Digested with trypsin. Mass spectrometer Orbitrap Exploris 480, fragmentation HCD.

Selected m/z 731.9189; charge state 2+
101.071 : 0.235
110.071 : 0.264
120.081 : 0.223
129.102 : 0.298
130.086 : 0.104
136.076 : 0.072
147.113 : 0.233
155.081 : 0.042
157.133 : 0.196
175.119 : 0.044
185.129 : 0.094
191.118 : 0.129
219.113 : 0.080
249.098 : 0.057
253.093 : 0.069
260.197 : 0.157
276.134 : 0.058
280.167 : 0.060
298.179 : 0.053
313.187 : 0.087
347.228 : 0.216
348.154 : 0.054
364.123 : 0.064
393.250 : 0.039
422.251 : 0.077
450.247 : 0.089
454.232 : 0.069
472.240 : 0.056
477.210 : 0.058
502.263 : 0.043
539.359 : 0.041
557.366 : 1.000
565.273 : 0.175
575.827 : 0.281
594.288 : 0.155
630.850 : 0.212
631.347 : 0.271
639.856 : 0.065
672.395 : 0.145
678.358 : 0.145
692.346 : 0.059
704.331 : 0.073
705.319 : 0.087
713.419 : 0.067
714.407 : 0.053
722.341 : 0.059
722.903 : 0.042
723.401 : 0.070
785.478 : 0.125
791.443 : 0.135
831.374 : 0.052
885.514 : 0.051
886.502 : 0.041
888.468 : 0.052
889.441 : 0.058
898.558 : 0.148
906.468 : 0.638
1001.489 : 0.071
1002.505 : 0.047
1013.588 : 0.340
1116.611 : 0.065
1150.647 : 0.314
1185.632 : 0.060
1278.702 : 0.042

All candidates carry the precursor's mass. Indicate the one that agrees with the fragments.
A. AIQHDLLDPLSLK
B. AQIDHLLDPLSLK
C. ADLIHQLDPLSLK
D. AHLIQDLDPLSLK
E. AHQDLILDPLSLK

It is A, AIQHDLLDPLSLK. The matched b and y ions number 21 for A, 16 for B, 11 for C, 11 for D and 13 for E.

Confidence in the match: high
Annotation: {"y1": 147.11, "y2": 260.20, "y3": 347.23, "y5": 557.37, "y6": 672.40, "y7": 785.48, "y8": 898.56, "y9": 1013.59, "y10": 1150.65, "y10^2": 575.83, "y11": 1278.70, "y11^2": 639.86, "b2": 185.13, "b3": 313.19, "b4": 450.25, "b5": 565.27, "b6": 678.36, "b7": 791.44, "b8": 906.47, "b9^2": 502.26, "b10": 1116.61, "y1-18": 129.10, "y1-17": 130.09, "y5-18": 539.36, "y11-18^2": 630.85, "y11-17^2": 631.35, "b8-17": 889.44, "b11-18": 1185.63, "a2": 157.13, "a4": 422.25, "p-17^2": 723.40, "int HD": 253.09, "imm. Q": 101.07, "imm. H": 110.07}